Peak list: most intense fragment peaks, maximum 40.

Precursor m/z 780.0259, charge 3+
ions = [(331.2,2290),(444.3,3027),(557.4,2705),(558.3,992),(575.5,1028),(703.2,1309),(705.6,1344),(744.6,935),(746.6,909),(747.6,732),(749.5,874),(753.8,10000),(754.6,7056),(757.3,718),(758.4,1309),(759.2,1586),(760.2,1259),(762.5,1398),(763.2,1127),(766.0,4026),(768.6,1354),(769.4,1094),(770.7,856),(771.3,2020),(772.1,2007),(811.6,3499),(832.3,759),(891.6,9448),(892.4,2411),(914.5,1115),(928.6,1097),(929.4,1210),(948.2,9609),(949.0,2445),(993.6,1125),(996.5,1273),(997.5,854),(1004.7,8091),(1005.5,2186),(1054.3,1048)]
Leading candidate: [Carbamyl]-GMVLLC[Carbamidomethyl]DPPYHFPDDLSYR
Conf.: 0.85
Competing matches: other [0.15]
Molecular formula: C105H152N26O31S2
Matched intensity: 57%
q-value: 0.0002
From protein: Contactin-1 (Cntn1, P12960)
Protein's organism: Mus musculus
Precursor neutral mass: 2337.056 Da
Peak annotations: b3 = 331.2; b4 = 444.3; b5 = 557.4; b5 isotope = 558.3; y9++ = 575.5; y17+++ = 703.2; y11++ = 705.6; y12++ = 753.8; y13++ = 811.6; b7 = 832.3; y14++ = 891.6; b8 = 929.4; y15++ = 948.2; y16++ = 1004.7; y17++ = 1054.3

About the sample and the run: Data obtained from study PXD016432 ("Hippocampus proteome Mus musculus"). In terms of species, the sample is from Mus musculus. The peptides result from digestion with trypsin. The instrument was Orbitrap Fusion ETD, and the fragmentation method was CID. Low-resolution MS/MS; allow 0.5 m/z on fragment masses.